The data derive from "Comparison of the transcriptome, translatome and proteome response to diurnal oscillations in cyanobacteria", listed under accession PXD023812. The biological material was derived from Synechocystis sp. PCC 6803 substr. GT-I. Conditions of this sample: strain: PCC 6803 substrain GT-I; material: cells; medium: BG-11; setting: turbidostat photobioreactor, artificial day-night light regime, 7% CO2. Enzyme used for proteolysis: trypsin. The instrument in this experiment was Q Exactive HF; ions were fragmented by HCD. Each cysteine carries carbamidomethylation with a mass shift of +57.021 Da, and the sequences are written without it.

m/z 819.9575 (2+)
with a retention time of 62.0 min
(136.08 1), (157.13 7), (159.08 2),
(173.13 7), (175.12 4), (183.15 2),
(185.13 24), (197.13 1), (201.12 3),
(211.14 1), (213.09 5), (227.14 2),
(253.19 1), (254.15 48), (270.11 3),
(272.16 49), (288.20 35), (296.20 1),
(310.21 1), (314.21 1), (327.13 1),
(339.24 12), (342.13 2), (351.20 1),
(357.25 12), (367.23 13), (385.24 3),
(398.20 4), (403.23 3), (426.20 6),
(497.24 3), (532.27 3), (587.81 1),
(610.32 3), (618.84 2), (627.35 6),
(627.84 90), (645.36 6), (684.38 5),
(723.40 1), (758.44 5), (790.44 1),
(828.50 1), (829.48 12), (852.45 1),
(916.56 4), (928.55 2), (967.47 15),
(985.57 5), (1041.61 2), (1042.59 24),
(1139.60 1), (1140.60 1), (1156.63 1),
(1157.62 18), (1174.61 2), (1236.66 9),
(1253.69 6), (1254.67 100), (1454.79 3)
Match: IASLPN(deam)GGVALLEN(deam)LR
Probability: 99%
Elemental formula: C72H123N19O24
Calculated monoisotopic mass: 1637.8988 Da
Precursor error: +1.0 ppm
From protein: Phosphoglycerate kinase (pgk, P74421)
Residues: 107-122
Species: Synechocystis sp.
Order not fixed by the main ion series: I1-A2
Ion assignments: 157.13 a2 | 159.08 internal AS | 173.13 internal SL-CO | 175.12 y1 | 183.15 internal LP-CO | 185.13 b2 | 201.12 internal SL | 211.14 internal LP | 213.09 internal PN(deam) | 254.15 b3-H2O | 270.11 internal PN(deam)G | 272.16 b3 | 288.20 y2 | 327.13 internal PN(deam)GG | 357.25 a4 | 367.23 b4-H2O | 385.24 b4 | 403.23 y3 | 426.20 internal PN(deam)GGV | 497.24 internal PN(deam)GGVA | 532.27 y4 | 618.84 y12-H2O++ | 627.35 y5-H2O | 627.84 y12++ | 645.36 y5 | 684.38 y13++ | 758.44 y6 | 829.48 y7 | 928.55 y8 | 985.57 y9 | 1042.59 y10 | 1139.60 y11-H2O | 1140.60 y11-NH3 | 1157.62 y11 | 1254.67 y12 | 1454.79 y14